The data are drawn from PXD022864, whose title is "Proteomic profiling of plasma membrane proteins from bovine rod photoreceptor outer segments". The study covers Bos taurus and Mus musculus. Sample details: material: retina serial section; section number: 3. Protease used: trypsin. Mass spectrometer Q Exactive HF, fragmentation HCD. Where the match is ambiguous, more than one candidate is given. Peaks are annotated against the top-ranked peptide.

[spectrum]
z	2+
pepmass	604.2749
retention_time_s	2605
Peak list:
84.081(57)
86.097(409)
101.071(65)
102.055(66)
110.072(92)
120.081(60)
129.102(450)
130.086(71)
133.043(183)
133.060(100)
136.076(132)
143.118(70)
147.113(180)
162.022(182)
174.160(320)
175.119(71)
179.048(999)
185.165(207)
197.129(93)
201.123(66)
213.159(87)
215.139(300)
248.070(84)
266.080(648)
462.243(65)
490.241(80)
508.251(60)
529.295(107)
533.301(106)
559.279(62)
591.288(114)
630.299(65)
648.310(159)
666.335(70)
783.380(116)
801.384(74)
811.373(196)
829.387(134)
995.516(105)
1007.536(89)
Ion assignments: {"179.048": "y1 +C[Carbamidomethyl]", "266.080": "y2 +S", "508.251": "b5", "829.387": "b8 +TGY", "248.070": "y2-H2O", "490.241": "b5-H2O", "591.288": "b6-H2O", "648.310": "b7-H2O", "811.373": "b8-H2O", "102.055": "a1", "215.139": "a2", "801.384": "a8", "201.123": "int. LS", "86.097": "imm(L/I)", "110.072": "imm(H)", "133.043": "imm(C(cam))", "136.076": "imm(Y)"}
Rank 1: ELAGHTGYLSC[Carbamidomethyl] (prob. 90%)
Modifications: carbamidomethylation on C11
Chemical formula: C51H78N14O18S
Monoisotopic mass: 1206.5339 Da
Backbone bonds with an ion: 4 of 10
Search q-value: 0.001
Precursor neutral mass: 1206.535 Da
Termini: one end was not made by the enzyme
Residues the ladder does not order: E1-H5, T6-Y8